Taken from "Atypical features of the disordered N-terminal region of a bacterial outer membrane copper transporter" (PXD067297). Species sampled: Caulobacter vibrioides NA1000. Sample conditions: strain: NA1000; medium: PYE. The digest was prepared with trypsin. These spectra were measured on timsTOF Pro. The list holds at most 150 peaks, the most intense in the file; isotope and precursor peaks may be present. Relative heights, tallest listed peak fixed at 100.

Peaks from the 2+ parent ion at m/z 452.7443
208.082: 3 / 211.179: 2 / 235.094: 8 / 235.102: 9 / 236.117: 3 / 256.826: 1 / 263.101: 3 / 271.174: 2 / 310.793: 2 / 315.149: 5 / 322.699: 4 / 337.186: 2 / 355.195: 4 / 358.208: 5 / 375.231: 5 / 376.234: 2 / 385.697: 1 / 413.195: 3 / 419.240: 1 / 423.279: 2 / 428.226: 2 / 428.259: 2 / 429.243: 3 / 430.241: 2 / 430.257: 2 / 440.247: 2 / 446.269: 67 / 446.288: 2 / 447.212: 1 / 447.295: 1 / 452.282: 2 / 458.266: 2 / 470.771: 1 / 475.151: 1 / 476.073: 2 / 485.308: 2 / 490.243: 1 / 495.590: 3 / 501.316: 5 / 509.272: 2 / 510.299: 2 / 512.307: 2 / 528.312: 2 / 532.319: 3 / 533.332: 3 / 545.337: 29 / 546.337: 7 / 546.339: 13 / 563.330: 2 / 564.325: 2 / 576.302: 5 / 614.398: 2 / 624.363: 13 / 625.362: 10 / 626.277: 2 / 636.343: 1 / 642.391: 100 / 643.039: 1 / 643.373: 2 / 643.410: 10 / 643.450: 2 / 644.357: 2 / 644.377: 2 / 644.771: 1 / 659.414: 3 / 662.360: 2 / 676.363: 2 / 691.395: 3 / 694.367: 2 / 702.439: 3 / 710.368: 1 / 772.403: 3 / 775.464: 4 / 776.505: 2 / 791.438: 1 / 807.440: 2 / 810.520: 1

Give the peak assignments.
| m/z | ion |
|---|---|
| 642.391 | y6 |
| 446.269 | y4 |
| 545.337 | y5 |
| 546.339 | y5 isotope |
| 546.337 | y5 isotope |
| 375.231 | y3 |
| 358.208 | y3-NH3 |
| 355.195 | int(PVAS) |
| 429.243 | y4-NH3 |
| 263.101 | b2 |
| 376.234 | y3 isotope |
| 428.259 | y4-H2O |
| 528.312 | y5-NH3 |
| 271.174 | y2-NH3 |

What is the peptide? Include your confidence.
* DFPVASLR: near certain

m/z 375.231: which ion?
Peak m/z 375.231 -> y3: the last 3 residues (SLR), charge 1+.

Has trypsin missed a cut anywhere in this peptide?
It has none.